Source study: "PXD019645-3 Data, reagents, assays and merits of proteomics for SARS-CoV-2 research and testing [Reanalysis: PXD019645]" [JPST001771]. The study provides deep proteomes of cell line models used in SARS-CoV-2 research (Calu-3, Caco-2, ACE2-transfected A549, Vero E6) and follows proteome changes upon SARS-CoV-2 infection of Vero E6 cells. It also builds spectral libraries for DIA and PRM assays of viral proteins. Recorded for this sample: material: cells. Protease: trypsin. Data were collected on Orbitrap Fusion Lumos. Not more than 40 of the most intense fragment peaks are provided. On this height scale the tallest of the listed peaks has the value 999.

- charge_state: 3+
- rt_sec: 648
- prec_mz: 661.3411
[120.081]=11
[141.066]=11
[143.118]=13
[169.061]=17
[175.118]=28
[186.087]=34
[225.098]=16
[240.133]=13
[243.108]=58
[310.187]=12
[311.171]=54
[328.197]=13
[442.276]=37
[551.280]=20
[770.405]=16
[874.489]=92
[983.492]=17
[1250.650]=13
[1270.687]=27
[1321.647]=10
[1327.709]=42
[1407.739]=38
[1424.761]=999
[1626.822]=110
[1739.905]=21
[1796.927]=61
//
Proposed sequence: ANGLSDPGPLADFREPAVR 0.99
Formula: C86H136N26O28; Calculated monoisotopic mass: 1981.0017 Da; Precursor mass error: -0.1 ppm; Intensity explained: 92%; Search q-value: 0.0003; Residues the ladder does not order: A1-N2, P9-D12, F13-E15, P16-V18
What each peak is:
m/z 120.081: Imm-F
m/z 169.061: b2-NH3
m/z 175.118: y1
m/z 186.087: b2
m/z 225.098: b3-H2O
m/z 243.108: b3
m/z 328.197: y3-NH3
m/z 442.276: y4
m/z 551.280: internal PGPLAD
m/z 770.405: y14^2
m/z 874.489: y7
m/z 1270.687: y11
m/z 1327.709: y12
m/z 1407.739: y13-NH3
m/z 1424.761: y13
m/z 1626.822: y15
m/z 1739.905: y16
m/z 1796.927: y17